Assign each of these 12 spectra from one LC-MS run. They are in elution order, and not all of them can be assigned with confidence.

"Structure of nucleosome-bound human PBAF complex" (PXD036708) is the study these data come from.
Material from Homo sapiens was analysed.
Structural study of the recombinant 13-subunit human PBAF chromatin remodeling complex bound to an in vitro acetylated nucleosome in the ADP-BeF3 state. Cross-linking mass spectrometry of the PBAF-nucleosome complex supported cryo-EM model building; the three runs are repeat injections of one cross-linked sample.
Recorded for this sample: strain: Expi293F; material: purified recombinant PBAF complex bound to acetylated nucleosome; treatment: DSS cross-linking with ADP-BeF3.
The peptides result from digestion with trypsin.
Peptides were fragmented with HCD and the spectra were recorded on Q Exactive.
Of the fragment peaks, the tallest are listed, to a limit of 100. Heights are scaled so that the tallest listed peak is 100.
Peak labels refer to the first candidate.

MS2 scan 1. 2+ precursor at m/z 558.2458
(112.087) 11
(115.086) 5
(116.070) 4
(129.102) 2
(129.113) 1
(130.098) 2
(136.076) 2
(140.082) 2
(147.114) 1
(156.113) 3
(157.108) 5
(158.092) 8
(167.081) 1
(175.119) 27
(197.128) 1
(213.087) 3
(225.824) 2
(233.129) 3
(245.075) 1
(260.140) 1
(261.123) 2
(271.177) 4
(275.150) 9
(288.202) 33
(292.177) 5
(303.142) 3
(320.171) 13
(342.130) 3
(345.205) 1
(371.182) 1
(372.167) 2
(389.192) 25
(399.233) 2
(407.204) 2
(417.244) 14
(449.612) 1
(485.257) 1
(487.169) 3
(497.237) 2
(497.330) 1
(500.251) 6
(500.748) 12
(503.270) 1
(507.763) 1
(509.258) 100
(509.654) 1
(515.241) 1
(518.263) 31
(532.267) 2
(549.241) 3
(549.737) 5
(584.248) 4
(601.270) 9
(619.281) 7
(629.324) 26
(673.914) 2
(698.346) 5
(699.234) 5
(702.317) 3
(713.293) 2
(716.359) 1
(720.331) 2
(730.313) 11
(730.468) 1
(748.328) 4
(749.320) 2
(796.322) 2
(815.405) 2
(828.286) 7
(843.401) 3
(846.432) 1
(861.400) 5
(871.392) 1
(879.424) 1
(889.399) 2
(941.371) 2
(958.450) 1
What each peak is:
175.119,y1
288.202,y2
417.244,y3
532.267,y4
629.324,y5
796.322,y6
320.171,b2
487.169,b3
828.286,b6
941.371,b7
157.108,y1-18
158.092,y1-17
271.177,y2-17
399.233,y3-18
515.241,y4-17
698.346,y6-98
861.400,y7-98
303.142,b2-17
389.192,b3-98
601.270,b5-98
730.313,b6-98
843.401,b7-98
129.113,a1
292.177,a2
509.258,prec-98^2+
549.241,prec-18^2+
549.737,prec-17^2+
213.087,internal-PD
245.075,internal-DE
342.130,internal-PDE
112.087,imm(R-17)
136.076,imm(Y)
Sequence: RYS[+79.9663]PDELR [confident]
Mass error: -3.4 ppm | Protein: PHD finger protein 10 (PHF10, Q8WUB8)

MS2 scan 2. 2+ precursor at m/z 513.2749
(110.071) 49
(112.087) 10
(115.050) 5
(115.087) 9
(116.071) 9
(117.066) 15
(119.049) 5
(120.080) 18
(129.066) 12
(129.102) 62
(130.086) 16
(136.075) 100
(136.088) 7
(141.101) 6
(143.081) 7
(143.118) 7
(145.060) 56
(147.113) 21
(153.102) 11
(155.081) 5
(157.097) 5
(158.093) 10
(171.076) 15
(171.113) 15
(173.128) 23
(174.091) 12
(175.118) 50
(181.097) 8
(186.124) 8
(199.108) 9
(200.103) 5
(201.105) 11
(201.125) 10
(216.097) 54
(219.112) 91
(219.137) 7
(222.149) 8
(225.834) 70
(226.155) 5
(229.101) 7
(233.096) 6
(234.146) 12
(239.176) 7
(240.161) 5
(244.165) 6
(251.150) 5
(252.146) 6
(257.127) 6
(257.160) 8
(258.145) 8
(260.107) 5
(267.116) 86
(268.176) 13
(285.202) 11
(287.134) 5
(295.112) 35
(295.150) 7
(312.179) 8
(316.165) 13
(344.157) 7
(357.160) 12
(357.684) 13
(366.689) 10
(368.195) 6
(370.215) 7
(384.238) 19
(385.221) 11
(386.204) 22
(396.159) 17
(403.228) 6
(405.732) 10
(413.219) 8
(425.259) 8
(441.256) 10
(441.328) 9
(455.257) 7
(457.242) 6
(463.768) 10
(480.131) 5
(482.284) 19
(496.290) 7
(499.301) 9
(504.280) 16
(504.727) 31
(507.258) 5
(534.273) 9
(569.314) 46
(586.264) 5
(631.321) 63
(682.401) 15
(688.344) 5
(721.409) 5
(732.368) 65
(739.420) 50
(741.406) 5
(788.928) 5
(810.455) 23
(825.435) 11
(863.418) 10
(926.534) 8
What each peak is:
175.118,y1
312.179,y2
425.259,y3
482.284,y4
569.314,y5
682.401,y6
739.420,y7
370.215,y7^2+
810.455,y8
405.732,y8^2+
441.256,y9^2+
145.060,b2
216.097,b3
287.134,b4
344.157,b5
457.242,b6
158.093,y1-17
295.150,y2-17
721.409,y7-18
117.066,a2
504.280,prec-18^2+
200.103,internal-GAA
258.145,internal-GLS
110.071,imm(H)
112.087,imm(R-17)
Sequence: SGAAGLSGLHR [confident]
Mass error: -6.0 ppm | Protein: Protein polybromo-1 (PBRM1, Q86U86)

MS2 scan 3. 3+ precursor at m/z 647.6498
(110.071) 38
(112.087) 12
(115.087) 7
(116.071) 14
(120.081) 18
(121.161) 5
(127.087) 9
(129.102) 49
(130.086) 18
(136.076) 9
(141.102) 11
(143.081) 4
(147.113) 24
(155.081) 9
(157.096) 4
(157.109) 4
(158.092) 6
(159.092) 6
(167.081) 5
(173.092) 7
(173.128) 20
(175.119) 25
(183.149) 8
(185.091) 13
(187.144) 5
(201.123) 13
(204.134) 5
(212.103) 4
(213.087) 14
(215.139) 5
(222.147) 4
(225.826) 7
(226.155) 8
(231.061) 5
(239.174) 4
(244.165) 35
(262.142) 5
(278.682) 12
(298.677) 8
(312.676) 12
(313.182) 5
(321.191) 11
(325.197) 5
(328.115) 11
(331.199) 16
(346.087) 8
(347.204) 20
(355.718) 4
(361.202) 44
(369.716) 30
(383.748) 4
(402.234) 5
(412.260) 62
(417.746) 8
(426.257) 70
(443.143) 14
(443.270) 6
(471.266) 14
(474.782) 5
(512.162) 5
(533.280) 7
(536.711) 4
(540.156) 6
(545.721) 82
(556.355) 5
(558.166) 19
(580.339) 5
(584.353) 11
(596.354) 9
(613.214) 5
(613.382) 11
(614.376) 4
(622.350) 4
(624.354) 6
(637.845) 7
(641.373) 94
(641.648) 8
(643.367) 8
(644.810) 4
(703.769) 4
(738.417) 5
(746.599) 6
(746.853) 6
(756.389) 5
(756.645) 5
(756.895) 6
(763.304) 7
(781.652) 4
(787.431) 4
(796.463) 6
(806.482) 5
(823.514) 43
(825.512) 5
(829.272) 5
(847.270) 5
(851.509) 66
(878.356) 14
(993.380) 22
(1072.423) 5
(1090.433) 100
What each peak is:
147.113,y1
244.165,y2
331.199,y3
402.234,y4
878.356,y8
993.380,y9
1090.433,y10
545.721,y10^2+
471.266,b3
584.353,b4
641.373,b5
321.191,b5^2+
738.417,b6
369.716,b6^2+
851.509,b7
426.257,b7^2+
474.782,b8^2+
129.102,y1-18
130.086,y1-17
226.155,y2-18
157.096,y3-18^2+
1072.423,y10-18
536.711,y10-18^2+
325.197,b2-17
312.676,b5-17^2+
361.202,b6-17^2+
417.746,b7-17^2+
443.270,a3
556.355,a4
823.514,a7
641.648,prec-18^3+
127.087,internal-GP-28
155.081,internal-GP
167.081,internal-SP-18
185.091,internal-SP
213.087,internal-PD
231.061,internal-DD
328.115,internal-PDD
346.087,internal-DDD
443.143,internal-PDDD
558.166,internal-PDDDD
112.087,imm(R-17)
Sequence: RK[+57.0215]ELGPLPDDDDMASPK [doubtful]; else [+57.0215]-RKELGPLPDDDDMASPK [doubtful]

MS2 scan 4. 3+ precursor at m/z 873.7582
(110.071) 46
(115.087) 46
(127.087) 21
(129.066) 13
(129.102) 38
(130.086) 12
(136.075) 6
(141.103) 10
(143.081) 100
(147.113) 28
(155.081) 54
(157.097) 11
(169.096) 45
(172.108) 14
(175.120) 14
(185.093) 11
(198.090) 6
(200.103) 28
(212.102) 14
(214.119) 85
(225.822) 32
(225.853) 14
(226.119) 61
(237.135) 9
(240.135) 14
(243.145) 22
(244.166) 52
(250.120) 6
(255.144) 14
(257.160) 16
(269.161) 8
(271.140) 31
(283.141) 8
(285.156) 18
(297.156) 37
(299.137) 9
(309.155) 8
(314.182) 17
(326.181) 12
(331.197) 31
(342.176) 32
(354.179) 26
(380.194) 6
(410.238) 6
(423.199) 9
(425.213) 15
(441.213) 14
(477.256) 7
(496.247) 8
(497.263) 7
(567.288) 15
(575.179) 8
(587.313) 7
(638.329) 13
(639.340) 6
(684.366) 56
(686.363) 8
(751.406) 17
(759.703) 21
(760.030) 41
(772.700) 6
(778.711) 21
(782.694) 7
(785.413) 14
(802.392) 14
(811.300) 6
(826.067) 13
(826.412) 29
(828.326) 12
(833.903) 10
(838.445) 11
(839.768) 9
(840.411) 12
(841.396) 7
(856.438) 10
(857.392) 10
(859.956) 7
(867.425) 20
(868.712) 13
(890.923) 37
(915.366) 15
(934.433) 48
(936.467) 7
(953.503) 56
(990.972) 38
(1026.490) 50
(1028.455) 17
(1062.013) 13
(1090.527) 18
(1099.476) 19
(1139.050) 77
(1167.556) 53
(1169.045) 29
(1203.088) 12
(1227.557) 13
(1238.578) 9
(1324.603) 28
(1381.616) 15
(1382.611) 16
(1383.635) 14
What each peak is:
147.113,y1
244.166,y2
331.197,y3
587.313,y6
684.366,y7
785.413,y8
953.503,y10
477.256,y10^2+
890.923,y17^2+
934.433,y18^2+
990.972,y19^2+
1026.490,y20^2+
1062.013,y21^2+
1090.527,y22^2+
1139.050,y23^2+
1167.556,y24^2+
1203.088,y25^2+
802.392,y25^3+
826.067,y26^3+
143.081,b2
214.119,b3
285.156,b4
342.176,b5
496.247,b7
567.288,b8
638.329,b9
751.406,b10
838.445,b11
129.102,y1-18
130.086,y1-17
157.097,y3-18^2+
936.467,y10-17
115.087,a2
257.160,a4
314.182,a5
867.425,prec-18^3+
127.087,internal-GP-28
129.066,internal-AG
141.103,internal-PA-28
155.081,internal-GP
169.096,internal-PA
172.108,internal-AQ-28
185.093,internal-SP
200.103,internal-AQ
212.102,internal-GPG
226.119,internal-AGP
271.140,internal-AAAG
283.141,internal-AGPG
297.156,internal-AAGP
354.179,internal-PGAQ
410.238,internal-PGAAL
575.179,internal-PC[+57.0215]DSD
Sequence: AAAAGPGAALSPRPC[+57.0215]DSDPATPGAQSPK picked at isotope +1 [confident]
Protein: PHD finger protein 10 (PHF10, Q8WUB8)

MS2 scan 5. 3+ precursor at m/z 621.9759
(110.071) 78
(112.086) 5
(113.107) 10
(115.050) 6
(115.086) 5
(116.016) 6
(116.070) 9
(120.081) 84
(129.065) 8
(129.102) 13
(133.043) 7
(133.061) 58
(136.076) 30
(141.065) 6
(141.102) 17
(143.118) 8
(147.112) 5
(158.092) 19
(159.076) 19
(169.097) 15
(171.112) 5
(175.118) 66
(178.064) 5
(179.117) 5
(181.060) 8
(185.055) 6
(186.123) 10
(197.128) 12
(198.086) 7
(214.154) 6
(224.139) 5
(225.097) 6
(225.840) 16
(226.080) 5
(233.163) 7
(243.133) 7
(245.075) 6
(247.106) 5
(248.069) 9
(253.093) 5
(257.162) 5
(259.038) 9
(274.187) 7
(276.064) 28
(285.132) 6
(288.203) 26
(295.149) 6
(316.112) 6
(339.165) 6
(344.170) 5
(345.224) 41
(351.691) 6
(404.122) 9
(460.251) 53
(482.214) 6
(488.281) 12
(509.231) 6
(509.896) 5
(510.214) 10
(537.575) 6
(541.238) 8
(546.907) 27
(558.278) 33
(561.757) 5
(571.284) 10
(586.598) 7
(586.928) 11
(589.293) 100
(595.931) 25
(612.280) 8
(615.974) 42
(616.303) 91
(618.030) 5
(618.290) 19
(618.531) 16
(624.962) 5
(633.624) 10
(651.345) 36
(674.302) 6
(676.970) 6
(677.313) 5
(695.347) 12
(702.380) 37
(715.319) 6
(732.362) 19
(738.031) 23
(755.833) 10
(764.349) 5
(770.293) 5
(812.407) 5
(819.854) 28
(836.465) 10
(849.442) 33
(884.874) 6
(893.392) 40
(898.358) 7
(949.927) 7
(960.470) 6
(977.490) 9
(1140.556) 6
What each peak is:
175.118,y1
288.203,y2
488.281,y4
651.345,y5
836.465,y6
158.092,y1-17
225.097,b2-18
226.080,b2-17
510.214,b4-17
770.293,b6-17
898.358,b7-17
615.974,prec-18^3+
616.303,prec-17^3+
110.071,imm(H)
112.086,imm(R-17)
120.081,imm(F)
136.076,imm(Y)
Sequence: QNFHMEQLK[+57.0215]YAELR [tentative]

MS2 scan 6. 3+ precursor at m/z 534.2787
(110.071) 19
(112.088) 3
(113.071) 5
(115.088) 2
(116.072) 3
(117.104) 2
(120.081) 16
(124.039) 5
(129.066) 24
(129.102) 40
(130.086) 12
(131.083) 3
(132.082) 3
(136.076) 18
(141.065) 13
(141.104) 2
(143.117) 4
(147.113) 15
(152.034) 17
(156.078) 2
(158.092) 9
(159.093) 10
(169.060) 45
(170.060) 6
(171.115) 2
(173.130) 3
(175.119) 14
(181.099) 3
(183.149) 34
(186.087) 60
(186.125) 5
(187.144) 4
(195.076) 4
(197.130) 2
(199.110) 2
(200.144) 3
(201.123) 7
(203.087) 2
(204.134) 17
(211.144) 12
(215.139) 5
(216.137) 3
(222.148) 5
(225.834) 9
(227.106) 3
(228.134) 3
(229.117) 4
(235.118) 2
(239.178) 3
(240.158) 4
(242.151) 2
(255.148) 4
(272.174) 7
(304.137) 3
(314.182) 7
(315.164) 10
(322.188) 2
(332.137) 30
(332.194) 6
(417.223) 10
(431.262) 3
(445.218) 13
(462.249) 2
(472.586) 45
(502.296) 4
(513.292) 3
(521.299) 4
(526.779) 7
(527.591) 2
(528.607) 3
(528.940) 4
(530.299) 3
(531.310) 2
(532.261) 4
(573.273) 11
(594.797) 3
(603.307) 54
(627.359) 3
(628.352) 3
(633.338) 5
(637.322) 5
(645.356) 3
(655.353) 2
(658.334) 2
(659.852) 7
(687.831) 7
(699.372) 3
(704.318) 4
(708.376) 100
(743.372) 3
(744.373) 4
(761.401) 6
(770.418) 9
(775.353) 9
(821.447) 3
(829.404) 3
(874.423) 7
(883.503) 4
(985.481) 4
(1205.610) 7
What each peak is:
147.113,y1
204.134,y2
332.194,y3
431.262,y4
216.137,y4^2+
502.296,y5
633.338,y6
761.401,y7
1205.610,y11
603.307,y11^2+
659.852,y12^2+
708.376,y13^2+
472.586,y13^3+
186.087,b2
129.102,y1-18
130.086,y1-17
186.125,y2-18
314.182,y3-18
315.164,y3-17
744.373,y7-17
594.797,y11-17^2+
699.372,y13-18^2+
169.060,b2-17
573.273,b6-17
158.092,a2
255.148,a3
528.607,prec-17^3+
143.117,internal-AV-28
171.115,internal-AV
183.149,internal-PL-28
195.076,internal-PD[-18.0106]
211.144,internal-PL
228.134,internal-VQ
242.151,internal-LQ
332.137,internal-PD[-18.0106]H
445.218,internal-LPD[-18.0106]H
655.353,internal-PLPD[-18.0106]HL
704.318,internal-PD[-18.0106]HLQM
110.071,imm(H)
528.940,prec-17^3+ 13C
Sequence: GQPLPD[-18.0106]HLQMAVQGK [fairly confident]
Mass error: -3.0 ppm | Protein: SWI/SNF-related matrix-associated actin-dependent regulator of chromatin subfamily A member 4 (SMARCA4, P51532)

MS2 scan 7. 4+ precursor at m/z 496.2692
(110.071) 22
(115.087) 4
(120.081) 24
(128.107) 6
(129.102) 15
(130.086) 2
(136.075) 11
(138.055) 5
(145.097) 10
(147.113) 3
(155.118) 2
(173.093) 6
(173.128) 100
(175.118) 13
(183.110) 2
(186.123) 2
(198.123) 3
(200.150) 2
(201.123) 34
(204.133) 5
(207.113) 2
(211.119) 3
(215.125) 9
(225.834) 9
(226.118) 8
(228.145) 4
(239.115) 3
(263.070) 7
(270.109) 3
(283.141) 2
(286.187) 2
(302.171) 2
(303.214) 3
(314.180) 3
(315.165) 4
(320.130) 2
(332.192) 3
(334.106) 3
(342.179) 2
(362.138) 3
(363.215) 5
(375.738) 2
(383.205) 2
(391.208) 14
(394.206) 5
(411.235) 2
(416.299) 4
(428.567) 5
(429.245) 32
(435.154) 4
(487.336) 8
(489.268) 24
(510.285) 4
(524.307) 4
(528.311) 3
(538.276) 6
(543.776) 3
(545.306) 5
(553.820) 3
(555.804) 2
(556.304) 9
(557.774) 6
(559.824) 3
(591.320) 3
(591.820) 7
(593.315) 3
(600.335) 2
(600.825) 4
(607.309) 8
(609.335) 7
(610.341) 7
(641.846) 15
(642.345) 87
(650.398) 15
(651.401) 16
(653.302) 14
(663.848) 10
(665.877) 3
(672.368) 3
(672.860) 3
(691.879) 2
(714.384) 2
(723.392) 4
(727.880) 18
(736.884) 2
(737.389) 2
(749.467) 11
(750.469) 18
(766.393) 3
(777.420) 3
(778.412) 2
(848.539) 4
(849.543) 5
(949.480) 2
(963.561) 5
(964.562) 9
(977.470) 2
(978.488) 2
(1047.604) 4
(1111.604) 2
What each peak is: no assignments
Sequence: not identified

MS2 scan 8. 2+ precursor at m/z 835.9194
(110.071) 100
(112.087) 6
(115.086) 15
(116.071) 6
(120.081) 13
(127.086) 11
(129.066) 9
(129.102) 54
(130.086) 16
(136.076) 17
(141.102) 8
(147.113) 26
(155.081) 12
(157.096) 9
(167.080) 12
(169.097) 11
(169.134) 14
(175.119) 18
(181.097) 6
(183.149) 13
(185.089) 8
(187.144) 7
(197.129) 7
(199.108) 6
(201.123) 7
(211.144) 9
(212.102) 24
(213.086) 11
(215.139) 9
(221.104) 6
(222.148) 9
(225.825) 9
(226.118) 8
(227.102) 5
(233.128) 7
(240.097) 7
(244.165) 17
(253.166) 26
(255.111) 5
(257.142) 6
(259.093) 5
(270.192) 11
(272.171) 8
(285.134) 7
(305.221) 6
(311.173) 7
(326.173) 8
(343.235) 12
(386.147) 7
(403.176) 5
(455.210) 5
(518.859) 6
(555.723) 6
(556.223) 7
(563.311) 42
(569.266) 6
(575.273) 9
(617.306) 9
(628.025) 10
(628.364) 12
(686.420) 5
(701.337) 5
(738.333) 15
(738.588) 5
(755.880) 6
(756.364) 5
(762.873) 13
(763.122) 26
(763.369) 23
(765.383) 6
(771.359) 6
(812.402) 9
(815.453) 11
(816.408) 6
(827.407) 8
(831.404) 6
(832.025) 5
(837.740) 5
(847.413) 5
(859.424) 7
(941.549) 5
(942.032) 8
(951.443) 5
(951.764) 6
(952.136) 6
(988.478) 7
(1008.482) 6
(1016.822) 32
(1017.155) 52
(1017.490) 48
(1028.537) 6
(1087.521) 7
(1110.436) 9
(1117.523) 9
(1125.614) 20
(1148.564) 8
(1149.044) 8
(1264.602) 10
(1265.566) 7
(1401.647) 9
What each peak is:
175.119,y1
403.176,y3
617.306,y5
859.424,y7
988.478,y8
1117.523,y9
1264.602,y10
1401.647,y11
270.192,b2
812.402,b6
255.111,y2-17
386.147,y3-17
253.166,b2-17
827.407,prec-17^2+
110.071,imm(H)
112.087,imm(R-17)
120.081,imm(F)
Sequence: LRHFEELETIMD[-18.0106]R [leaning]

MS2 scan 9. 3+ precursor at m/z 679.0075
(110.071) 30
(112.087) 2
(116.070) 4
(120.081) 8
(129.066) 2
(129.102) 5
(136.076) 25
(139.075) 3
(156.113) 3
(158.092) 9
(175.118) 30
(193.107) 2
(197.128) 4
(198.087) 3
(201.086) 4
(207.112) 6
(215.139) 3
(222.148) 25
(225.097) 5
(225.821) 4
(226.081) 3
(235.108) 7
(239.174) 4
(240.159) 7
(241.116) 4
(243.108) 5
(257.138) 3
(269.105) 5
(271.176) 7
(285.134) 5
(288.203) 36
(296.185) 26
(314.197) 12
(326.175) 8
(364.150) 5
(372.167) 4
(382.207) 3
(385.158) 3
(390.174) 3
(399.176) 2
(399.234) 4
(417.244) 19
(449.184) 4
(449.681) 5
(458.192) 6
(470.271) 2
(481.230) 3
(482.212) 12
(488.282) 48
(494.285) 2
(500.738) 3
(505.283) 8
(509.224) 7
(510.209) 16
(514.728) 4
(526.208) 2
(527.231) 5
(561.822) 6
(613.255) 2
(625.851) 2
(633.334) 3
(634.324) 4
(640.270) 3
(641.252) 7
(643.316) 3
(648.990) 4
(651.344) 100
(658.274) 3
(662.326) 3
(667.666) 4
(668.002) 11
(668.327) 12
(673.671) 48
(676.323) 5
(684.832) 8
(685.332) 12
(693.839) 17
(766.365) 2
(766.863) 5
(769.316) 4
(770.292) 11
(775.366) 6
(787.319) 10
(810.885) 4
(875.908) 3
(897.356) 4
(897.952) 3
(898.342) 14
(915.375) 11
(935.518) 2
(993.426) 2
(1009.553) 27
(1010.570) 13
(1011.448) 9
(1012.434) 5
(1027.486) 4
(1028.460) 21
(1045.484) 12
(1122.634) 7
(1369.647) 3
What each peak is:
175.118,y1
243.108,b2
390.174,b3
527.231,b4
658.274,b5
787.319,b6
915.375,b7
458.192,b7^2+
1028.460,b8
514.728,b8^2+
158.092,y1-17
225.097,b2-18
226.081,b2-17
372.167,b3-18
509.224,b4-18
510.209,b4-17
640.270,b5-18
641.252,b5-17
770.292,b6-17
385.158,b6-18^2+
897.356,b7-18
898.342,b7-17
449.184,b7-18^2+
449.681,b7-17^2+
364.150,internal-YAE
399.176,internal-NFH
399.234,internal-ELR
470.271,internal-AELR
526.208,internal-HMEQ
110.071,imm(H)
112.087,imm(R-17)
120.081,imm(F)
136.076,imm(Y)
Sequence: QNFHMEQLKYAELRAR picked at isotope +1 [fairly confident]
Protein: SWI/SNF complex subunit SMARCC1 (SMARCC1, Q92922)

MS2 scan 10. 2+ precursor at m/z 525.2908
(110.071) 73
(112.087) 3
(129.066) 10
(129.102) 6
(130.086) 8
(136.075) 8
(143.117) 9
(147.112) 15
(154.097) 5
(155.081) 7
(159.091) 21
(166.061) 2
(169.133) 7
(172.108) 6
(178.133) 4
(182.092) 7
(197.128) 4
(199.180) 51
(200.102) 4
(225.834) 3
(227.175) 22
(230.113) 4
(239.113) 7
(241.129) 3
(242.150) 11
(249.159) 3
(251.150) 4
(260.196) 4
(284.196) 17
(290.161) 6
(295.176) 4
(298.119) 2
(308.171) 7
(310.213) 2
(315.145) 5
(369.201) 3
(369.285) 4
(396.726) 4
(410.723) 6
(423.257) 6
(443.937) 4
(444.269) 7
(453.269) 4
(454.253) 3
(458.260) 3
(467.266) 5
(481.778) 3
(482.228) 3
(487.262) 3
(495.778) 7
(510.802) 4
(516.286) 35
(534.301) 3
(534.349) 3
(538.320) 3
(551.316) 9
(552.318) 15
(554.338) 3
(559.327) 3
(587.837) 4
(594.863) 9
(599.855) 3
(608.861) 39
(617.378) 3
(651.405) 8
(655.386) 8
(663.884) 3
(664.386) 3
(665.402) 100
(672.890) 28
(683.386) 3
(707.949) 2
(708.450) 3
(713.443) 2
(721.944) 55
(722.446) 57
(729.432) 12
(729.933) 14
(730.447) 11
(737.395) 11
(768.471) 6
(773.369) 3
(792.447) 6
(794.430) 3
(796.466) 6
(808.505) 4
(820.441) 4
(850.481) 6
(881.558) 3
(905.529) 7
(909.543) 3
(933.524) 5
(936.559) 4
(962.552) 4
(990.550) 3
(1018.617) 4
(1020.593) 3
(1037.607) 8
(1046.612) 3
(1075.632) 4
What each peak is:
147.112,y1
260.196,y2
423.257,y3
551.316,y4
737.395,y5
369.201,y5^2+
850.481,y6
200.102,b2
129.102,y1-18
130.086,y1-17
182.092,b2-18
295.176,b3-18
172.108,a2
516.286,prec-18^2+
136.075,imm(Y)
159.091,imm(W)
Sequence: QALWQYIK [fairly confident]
Mass error: -3.3 ppm | Protein: SWI/SNF-related matrix-associated actin-dependent regulator of chromatin subfamily D member 1 (SMARCD1, Q96GM5)

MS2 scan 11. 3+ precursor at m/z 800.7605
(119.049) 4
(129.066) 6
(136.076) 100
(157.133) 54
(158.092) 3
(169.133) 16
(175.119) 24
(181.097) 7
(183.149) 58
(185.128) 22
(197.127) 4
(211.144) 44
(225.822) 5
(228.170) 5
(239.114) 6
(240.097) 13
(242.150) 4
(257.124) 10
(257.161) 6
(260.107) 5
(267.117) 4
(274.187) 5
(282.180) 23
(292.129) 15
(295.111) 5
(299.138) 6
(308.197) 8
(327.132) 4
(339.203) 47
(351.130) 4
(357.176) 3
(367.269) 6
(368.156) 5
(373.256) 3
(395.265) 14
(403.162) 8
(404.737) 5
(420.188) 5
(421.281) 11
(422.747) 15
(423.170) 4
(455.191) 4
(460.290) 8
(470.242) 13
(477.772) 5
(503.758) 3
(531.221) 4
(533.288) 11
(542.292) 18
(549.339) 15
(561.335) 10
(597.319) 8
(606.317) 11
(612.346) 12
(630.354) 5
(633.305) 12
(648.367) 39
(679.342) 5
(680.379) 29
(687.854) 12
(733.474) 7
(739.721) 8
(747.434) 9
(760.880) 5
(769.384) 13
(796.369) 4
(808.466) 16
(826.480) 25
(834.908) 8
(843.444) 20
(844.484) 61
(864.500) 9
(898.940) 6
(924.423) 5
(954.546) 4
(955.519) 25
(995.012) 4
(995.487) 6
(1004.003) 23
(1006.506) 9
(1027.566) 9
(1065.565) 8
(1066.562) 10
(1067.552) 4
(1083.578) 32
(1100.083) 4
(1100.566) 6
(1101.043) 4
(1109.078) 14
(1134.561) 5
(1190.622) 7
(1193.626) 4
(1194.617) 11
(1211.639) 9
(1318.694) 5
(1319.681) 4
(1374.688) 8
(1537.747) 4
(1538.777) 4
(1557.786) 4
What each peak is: no assignments
Sequence: unknown

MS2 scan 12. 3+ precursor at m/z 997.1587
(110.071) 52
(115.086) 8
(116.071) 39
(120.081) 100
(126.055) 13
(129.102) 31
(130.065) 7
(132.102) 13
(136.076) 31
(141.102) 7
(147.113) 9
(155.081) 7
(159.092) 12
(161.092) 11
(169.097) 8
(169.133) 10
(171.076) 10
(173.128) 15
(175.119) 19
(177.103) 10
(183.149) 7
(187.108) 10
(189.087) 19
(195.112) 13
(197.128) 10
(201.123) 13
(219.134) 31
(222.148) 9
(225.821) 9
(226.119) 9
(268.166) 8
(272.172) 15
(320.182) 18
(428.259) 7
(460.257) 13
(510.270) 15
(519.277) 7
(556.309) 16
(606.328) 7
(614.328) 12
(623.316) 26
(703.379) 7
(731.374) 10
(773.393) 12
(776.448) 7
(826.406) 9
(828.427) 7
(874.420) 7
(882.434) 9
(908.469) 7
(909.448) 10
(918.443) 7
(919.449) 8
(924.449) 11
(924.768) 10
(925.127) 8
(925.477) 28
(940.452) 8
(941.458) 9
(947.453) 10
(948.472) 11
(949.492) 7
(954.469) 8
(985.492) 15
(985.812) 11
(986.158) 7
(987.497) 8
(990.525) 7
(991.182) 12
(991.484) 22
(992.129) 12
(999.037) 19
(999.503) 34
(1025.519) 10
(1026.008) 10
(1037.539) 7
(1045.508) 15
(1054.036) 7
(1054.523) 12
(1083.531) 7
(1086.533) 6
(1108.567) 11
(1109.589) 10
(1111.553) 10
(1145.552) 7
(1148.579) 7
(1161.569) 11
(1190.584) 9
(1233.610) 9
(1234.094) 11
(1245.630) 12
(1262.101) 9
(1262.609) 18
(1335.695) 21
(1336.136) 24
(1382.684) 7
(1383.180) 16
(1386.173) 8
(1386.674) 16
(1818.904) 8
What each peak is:
132.102,y1
219.134,y2
320.182,y3
826.406,y9
940.452,y11
909.448,y18^2+
556.309,b5
874.420,b8
987.497,b9
908.469,b16^2+
1025.519,b18^2+
1054.036,b19^2+
1161.569,b22^2+
1233.610,b24^2+
1262.101,b25^2+
1386.173,b27^2+
201.123,y2-18
1045.508,b19-17^2+
991.484,prec-17^3+
110.071,imm(H)
120.081,imm(F)
941.458,y11 13C
1262.609,b25^2+ 13C
1386.674,b27^2+ 13C
Sequence: KLADQC[+57.0215]TGLQGFLVFHSFGGGTGSGFTSL [fairly confident]
Mass error: +3.4 ppm